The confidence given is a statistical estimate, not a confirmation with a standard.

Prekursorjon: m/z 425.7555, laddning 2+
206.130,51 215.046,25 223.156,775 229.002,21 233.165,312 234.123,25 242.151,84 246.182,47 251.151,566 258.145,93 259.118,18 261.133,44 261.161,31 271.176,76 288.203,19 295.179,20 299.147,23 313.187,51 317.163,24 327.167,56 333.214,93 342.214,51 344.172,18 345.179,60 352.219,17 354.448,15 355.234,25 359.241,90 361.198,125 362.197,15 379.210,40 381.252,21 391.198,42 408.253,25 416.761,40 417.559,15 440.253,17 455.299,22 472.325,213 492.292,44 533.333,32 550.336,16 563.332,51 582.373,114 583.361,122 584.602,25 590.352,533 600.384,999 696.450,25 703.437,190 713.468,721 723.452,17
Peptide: FLGK(+72.02)SVK (90%)
Elemental formula: C40H67N9O11
Calculated mass: 849.4960 Da
Precursor error: +0.5 ppm
Explained intensity: 22%
Cleavages seen: 5 of 6
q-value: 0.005
Protein match: WD repeat-containing protein 44 (WDR44, Q5JSH3)
Measured neutral mass: 849.496 Da
Fragment ions:
233.165 a2
246.182 y2
261.161 b2
327.167 internal GK(+72.02)S-H2O
333.214 y3
345.179 internal GK(+72.02)S
352.219 y6 2+
533.333 y4
590.352 y5
703.437 y6

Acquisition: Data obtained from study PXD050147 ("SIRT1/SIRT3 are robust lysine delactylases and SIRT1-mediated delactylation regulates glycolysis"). Sample origin: Homo sapiens. Sample details: strain: HepG2; material: cells; health: hepatoblastoma; genotype: wild type; extract: lysine lactylation peptide enrichment (pan anti-Kla). Enzyme: trypsin. MS2 spectra: HCD, acquired on Q Exactive HF.